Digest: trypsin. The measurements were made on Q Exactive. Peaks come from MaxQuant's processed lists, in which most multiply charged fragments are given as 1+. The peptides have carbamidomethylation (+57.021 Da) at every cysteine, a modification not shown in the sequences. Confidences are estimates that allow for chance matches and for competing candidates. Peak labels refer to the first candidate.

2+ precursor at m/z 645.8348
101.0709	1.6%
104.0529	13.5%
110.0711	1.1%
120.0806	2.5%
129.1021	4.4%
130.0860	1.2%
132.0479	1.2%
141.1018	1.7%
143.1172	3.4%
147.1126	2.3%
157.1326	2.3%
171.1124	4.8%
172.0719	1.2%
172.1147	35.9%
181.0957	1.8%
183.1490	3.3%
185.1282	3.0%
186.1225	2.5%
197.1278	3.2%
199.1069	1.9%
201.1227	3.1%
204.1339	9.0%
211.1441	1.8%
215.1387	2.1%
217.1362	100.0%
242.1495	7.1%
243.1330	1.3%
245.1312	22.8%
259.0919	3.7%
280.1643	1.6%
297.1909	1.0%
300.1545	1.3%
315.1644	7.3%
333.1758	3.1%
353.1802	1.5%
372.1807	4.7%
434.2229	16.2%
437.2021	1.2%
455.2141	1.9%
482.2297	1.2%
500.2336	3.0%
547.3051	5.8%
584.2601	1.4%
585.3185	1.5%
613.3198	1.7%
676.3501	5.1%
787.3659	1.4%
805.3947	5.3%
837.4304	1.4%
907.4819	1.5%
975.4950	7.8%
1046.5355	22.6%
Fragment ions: nothing assigned
Candidates, best first: no reliable match
Neutral mass: 1289.655 Da